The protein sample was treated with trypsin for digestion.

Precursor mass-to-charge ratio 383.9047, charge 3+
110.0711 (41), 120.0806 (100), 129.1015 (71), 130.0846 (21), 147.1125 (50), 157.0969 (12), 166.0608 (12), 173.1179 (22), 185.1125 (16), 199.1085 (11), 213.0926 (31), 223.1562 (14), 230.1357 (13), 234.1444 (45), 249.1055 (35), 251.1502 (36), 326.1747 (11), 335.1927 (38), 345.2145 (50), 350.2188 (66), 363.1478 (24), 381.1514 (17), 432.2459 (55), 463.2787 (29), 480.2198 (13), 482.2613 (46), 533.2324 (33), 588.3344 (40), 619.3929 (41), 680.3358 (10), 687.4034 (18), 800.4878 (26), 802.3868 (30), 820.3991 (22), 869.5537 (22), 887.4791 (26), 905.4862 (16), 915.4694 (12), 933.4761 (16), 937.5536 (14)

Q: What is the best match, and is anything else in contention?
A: VLHIVGVSPTK (confidence 0.99)

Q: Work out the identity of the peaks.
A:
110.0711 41 immonium H
120.0806 100 ?
129.1015 71 y1-H2O
130.0846 21 y1-NH3
147.1125 50 y1
157.0969 12 ?
166.0608 12 ?
173.1179 22 ?
185.1125 16 ?
199.1085 11 ?
213.0926 31 ?
223.1562 14 ?
230.1357 13 ?
234.1444 45 ?
249.1055 35 ?
251.1502 36 ?
326.1747 11 ?
335.1927 38 ?
345.2145 50 y3
350.2188 66 b3
363.1478 24 ?
381.1514 17 ?
432.2459 55 y4
463.2787 29 ?
480.2198 13 ?
482.2613 46 ?
533.2324 33 ?
588.3344 40 y6
619.3929 41 b6
680.3358 10 ?
687.4034 18 y7
800.4878 26 y8
802.3868 30 ?
820.3991 22 ?
869.5537 22 ?
887.4791 26 ?
905.4862 16 ?
915.4694 12 ?
933.4761 16 ?
937.5536 14 y9
Apparently also in the isolation window: EHNVKPDILFTSK [z=4] - 234.1444: y2 | 335.1927: y3 | 381.1514: b3 | 480.2198: b4 | 482.2613: y4 | 820.3991: b7 | 933.4761: b8